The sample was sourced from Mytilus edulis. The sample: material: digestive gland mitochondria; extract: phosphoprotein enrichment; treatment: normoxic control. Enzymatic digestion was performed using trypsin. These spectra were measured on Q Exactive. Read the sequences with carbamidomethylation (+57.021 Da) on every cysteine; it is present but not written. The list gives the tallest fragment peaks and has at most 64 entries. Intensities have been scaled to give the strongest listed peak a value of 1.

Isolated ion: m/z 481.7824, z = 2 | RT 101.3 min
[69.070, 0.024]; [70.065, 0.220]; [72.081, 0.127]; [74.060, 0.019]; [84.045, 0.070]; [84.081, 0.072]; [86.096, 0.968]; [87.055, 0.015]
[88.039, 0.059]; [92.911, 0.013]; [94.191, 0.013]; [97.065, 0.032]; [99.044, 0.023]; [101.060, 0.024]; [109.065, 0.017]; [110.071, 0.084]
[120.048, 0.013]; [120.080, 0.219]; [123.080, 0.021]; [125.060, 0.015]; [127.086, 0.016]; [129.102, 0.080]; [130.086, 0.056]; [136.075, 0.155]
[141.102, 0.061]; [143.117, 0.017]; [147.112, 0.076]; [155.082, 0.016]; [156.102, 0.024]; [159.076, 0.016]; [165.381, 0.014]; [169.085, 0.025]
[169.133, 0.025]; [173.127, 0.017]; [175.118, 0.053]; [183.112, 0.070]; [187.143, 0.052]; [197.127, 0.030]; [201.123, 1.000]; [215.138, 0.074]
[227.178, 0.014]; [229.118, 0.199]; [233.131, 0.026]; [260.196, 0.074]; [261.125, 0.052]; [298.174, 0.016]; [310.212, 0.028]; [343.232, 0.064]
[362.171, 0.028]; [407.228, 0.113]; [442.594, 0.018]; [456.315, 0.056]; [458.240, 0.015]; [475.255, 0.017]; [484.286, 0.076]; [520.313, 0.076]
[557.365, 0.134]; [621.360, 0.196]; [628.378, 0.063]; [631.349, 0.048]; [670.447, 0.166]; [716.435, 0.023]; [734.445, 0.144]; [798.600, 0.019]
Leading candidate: DLLTIM[Oxidation]LK - confident, 99%
Modified residues: oxidation on M6
Chemical formula: C43H79N9O13S
Calculated monoisotopic mass: 961.5518 Da
Precursor error: -1.6 ppm
Matched intensity: 69%
Bonds covered: 6 of 7
Source protein: CAPNN (MEDL_14116, A0A8S3QR75)
Organism: Mytilus edulis
Order taken from the database: D1-L2
Peak labels:
[69.070, 0.024] "?"; [70.065, 0.220] "?"; [72.081, 0.127] "?"; [74.060, 0.019] "immonium T"; [84.045, 0.070] "?"; [84.081, 0.072] "immonium K-NH3"; [86.096, 0.968] "immonium L/I"; [87.055, 0.015] "?"
[88.039, 0.059] "a1"; [92.911, 0.013] "?"; [94.191, 0.013] "?"; [97.065, 0.032] "?"; [99.044, 0.023] "?"; [101.060, 0.024] "?"; [109.065, 0.017] "?"; [110.071, 0.084] "?"
[120.048, 0.013] "?"; [120.080, 0.219] "?"; [123.080, 0.021] "?"; [125.060, 0.015] "?"; [127.086, 0.016] "?"; [129.102, 0.080] "y1-H2O"; [130.086, 0.056] "y1-NH3"; [136.075, 0.155] "?"
[141.102, 0.061] "?"; [143.117, 0.017] "?"; [147.112, 0.076] "y1"; [155.082, 0.016] "?"; [156.102, 0.024] "?"; [159.076, 0.016] "?"; [165.381, 0.014] "?"; [169.085, 0.025] "?"
[169.133, 0.025] "?"; [173.127, 0.017] "?"; [175.118, 0.053] "?"; [183.112, 0.070] "?"; [187.143, 0.052] "int. LT-CO"; [197.127, 0.030] "int. LT-H2O"; [201.123, 1.000] "a2"; [215.138, 0.074] "int. LT"
[227.178, 0.014] "?"; [229.118, 0.199] "b2"; [233.131, 0.026] "int. IM[Oxidation]-CO"; [260.196, 0.074] "y2"; [261.125, 0.052] "int. IM[Oxidation]"; [298.174, 0.016] "?"; [310.212, 0.028] "?"; [343.232, 0.064] "y3-CH4SO"
[362.171, 0.028] "int. TIM[Oxidation]"; [407.228, 0.113] "y3"; [442.594, 0.018] "?"; [456.315, 0.056] "y4-CH4SO"; [458.240, 0.015] "?"; [475.255, 0.017] "int. LTIM[Oxidation]"; [484.286, 0.076] "?"; [520.313, 0.076] "y4"
[557.365, 0.134] "y5-CH4SO"; [621.360, 0.196] "y5"; [628.378, 0.063] "?"; [631.349, 0.048] "?"; [670.447, 0.166] "y6-CH4SO"; [716.435, 0.023] "y6-H2O"; [734.445, 0.144] "y6"; [798.600, 0.019] "?"